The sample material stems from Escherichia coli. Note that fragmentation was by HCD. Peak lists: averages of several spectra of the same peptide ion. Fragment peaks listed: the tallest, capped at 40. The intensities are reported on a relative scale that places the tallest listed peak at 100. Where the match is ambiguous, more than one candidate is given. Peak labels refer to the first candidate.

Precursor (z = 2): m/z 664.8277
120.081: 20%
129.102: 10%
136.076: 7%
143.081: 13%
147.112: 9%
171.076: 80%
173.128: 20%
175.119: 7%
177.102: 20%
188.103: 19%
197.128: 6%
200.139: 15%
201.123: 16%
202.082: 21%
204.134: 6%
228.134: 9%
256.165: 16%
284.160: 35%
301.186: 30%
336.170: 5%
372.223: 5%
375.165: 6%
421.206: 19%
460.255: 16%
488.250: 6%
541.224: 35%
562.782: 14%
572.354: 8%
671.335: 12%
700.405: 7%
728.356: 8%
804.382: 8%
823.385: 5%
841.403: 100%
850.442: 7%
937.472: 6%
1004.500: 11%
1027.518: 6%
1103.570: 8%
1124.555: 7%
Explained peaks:
147.11: y1
204.13: y2
301.19: y3
671.34: y7
336.17: y7^2+
728.36: y8
1124.56: y12
562.78: y12^2+
129.10: y1-H2O
284.16: y3-NH3
177.10: a2
120.08: imm(F)
First choice: GFPGLP[Dioxidation]GPSGEPGK
Estimated confidence: 99%
Modifications: dioxidation on P6 | Chemical formula: C59H89N15O20 | Stretches of unproven order: G1-F2, P3-P6, P8-E11